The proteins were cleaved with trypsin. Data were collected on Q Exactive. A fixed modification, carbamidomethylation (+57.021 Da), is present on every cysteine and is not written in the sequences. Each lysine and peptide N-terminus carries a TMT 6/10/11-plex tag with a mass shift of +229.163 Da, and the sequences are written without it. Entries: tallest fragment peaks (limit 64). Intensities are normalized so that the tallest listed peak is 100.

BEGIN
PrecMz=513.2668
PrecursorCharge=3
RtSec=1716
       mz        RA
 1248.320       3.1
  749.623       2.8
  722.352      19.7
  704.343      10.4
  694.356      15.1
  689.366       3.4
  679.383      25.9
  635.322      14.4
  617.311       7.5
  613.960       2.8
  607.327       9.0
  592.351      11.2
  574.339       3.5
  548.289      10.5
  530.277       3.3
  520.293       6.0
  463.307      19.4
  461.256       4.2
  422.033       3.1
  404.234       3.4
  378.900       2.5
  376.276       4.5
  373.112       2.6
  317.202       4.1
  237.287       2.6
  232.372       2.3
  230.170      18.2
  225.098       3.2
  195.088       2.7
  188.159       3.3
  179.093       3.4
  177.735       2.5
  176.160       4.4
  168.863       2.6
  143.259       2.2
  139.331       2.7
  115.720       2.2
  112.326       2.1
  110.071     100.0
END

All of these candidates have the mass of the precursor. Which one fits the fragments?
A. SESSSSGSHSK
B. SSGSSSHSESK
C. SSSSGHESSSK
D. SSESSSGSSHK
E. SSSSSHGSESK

(B)
The counts of b and y ions that match are 3 for A, 10 for B, 5 for C, 3 for D and 6 for E.

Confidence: confident
Marked peaks: 376.28 -> y1; 463.31 -> y2; 592.35 -> y3; 679.38 -> y4; 317.20 -> b1; 404.23 -> b2; 461.26 -> b3; 548.29 -> b4; 635.32 -> b5; 722.35 -> b6; 574.34 -> y3-H2O; 530.28 -> b4-H2O; 617.31 -> b5-H2O; 704.34 -> b6-H2O; 520.29 -> a4; 607.33 -> a5; 694.36 -> a6; 225.10 -> internal SH; 110.07 -> H immonium; 230.17 -> intact tag